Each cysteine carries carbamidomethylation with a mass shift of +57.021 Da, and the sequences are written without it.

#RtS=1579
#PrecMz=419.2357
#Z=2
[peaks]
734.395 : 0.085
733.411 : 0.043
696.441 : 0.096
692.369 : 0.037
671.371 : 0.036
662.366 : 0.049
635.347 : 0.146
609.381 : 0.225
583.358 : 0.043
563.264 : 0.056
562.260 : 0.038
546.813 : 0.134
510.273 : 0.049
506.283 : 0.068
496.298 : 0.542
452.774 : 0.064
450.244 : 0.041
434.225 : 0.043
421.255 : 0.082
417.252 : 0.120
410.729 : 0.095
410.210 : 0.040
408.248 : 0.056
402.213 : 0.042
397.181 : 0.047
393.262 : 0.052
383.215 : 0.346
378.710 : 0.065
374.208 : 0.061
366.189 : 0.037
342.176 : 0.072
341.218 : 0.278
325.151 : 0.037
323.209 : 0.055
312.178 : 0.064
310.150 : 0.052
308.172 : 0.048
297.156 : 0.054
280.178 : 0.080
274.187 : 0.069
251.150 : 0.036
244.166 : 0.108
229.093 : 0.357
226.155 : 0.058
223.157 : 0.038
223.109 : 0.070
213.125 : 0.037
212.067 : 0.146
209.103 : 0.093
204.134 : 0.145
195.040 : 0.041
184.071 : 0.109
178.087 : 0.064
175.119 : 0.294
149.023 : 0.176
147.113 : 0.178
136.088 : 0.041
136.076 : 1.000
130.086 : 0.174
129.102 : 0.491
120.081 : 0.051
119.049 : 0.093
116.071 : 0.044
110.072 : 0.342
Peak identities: 175.119 [y1 +R], 312.178 [y2 +H], 383.215 [y3 +A], 496.298 [y4 +L], 609.381 [y5 +I], 229.093 [b2 +NN], 342.176 [b3 +I], 366.189 [y3-17], 212.067 [b2-17], 325.151 [b3-17], 410.729 [prec-17(2+)], 341.218 [int NIL], 110.072 [immonium H]
Candidate sequences:
#1 NNILAHR: almost certain
Modified residues: none
Monoisotopic mass: 836.4617 Da
Matched intensity: 36%
Bonds covered: 5 of 6
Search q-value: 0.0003
Neutral mass: 836.457 Da

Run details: Digested with trypsin. Spectra were acquired by HCD fragmentation.